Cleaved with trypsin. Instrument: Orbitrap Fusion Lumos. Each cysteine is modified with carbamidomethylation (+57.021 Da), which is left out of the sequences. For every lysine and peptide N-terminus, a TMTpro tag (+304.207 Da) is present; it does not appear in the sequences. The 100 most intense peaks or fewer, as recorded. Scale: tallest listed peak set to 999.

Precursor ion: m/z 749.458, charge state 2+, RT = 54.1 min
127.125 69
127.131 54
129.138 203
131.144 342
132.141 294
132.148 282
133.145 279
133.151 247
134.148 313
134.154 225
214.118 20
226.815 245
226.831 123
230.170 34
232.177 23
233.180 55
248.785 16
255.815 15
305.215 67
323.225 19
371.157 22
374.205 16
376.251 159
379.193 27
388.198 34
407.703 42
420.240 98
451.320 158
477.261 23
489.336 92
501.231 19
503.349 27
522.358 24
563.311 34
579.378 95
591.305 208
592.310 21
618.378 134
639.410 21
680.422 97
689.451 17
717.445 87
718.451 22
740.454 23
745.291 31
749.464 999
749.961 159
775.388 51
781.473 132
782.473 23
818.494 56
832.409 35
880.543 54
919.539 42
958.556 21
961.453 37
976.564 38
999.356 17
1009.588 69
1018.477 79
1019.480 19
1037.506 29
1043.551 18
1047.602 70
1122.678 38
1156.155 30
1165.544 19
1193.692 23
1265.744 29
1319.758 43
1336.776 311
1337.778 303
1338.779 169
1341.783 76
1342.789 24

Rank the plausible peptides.
AIQ[Deamidated]VTTGAK (confidence 99%)

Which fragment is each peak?
127.125 [reporter ion], 127.131 [reporter ion], 129.138 [reporter ion], 131.144 [reporter ion], 132.141 [reporter ion], 132.148 [reporter ion], 133.145 [reporter ion], 133.151 [reporter ion], 134.148 [reporter ion], 134.154 [reporter ion], 305.215 [whole tag], 376.251 [b1], 451.320 [y1], 489.336 [b2], 522.358 [y2], 579.378 [y3], 618.378 [b3], 680.422 [y4], 689.451 [a4], 717.445 [b4], 718.451 [b4 isotope], 740.454 [p-H2O 2+], 749.464 [p 2+], 749.961 [p 2+ isotope], 781.473 [y5], 782.473 [y5 isotope], 818.494 [b5], 880.543 [y6], 919.539 [b6], 958.556 [b7-H2O], 976.564 [b7], 1009.588 [y7], 1047.602 [b8], 1122.678 [y8]

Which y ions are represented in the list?
y1, y2, y3, y4, y5, y6, y7 and y8.

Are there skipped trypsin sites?
It has none.